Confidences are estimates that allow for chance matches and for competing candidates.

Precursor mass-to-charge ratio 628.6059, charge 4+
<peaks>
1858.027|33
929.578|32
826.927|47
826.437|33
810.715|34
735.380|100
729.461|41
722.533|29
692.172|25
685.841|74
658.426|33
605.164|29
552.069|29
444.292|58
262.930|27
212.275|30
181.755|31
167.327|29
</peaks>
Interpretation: VHGSGLFTRGETQVLSIATLGVLR
Reliability: 0.90
Mods: none; Monoisotopic mass: 2510.3969 Da; Matched intensity: 58%; Bonds covered: 6 of 23; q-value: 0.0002; Source protein: Polyribonucleotide nucleotidyltransferase (pnp, A0A4P9C4Q7); Protein's organism: Eubacterium maltosivorans
Interpreted peaks: 444.292 -> y4 | 658.426 -> y6 | 685.841 -> b13^2 | 729.461 -> y7 | 735.380 -> b14^2 | 826.437 -> b16-H2O^2 | 826.927 -> b16-NH3^2 | 929.578 -> y9

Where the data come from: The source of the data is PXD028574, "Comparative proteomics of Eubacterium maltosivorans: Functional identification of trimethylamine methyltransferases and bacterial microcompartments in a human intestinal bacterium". Sample: Eubacterium maltosivorans. Conditions of this sample: material: cells; medium: basal medium with 2.5 g/L peptone and 2.5 g/L yeast extract; time: late exponential phase. Digestion of the proteins employed trypsin. MS instrument: Orbitrap Exploris 480 | fragmentation: HCD.